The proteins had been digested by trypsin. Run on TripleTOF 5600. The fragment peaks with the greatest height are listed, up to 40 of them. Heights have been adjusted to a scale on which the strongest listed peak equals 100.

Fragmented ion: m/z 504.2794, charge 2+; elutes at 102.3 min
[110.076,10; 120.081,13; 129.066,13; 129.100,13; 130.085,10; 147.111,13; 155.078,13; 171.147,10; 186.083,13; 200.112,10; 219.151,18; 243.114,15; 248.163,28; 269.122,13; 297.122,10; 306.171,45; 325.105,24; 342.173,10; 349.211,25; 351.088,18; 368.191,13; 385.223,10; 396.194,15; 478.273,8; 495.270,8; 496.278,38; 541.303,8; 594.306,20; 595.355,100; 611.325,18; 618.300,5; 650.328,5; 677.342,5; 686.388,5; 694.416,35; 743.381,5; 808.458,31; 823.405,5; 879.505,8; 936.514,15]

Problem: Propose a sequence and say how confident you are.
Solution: AGANVVFTTK
Match probability: 99%

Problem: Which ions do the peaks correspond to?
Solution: 120.081 (immonium F) | 129.066 (b(2)) | 130.085 (y(1)-NH3) | 147.111 (y(1)) | 248.163 (y(2)) | 297.122 (b(4)-NH3) | 349.211 (y(3)) | 396.194 (b(5)-NH3) | 478.273 (y(4)-H2O) | 495.270 (p-H2O^2) | 496.278 (y(4)) | 595.355 (y(5)) | 694.416 (y(6)) | 743.381 (b(8)-NH3) | 808.458 (y(7)) | 879.505 (y(8)) | 936.514 (y(9))

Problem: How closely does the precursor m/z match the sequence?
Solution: m/z calculated: 504.2796. Resulting error: -0.5 ppm.

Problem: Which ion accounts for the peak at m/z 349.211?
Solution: Peak at m/z 349.211, assigned y(3): the last 3 residues (TTK), charge 1+.

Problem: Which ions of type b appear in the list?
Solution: b2.

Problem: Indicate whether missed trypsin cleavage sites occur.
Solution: The peptide contains none.